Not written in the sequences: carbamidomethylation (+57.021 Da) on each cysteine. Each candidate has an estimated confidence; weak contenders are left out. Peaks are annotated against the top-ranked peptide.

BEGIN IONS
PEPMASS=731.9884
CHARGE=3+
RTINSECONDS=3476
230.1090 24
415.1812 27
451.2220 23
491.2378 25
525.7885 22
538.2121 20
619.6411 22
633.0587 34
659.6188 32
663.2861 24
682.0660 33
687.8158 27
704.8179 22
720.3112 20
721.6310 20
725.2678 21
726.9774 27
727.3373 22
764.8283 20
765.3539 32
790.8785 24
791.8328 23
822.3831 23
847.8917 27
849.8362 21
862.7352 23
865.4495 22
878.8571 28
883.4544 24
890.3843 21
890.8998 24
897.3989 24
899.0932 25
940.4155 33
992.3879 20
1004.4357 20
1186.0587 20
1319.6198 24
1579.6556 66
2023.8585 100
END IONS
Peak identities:
y16 2023.8585
y12 1579.6556
b4 415.1812
y8-NH3(2+) 491.2378
y7 883.4544
y7-H2O 865.4495
y14(2+) 890.3843
Interpretation: GLDESLNCCFDHLETQQK [60%]

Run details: Protease: trypsin. For these measurements the instrument was timsTOF Pro.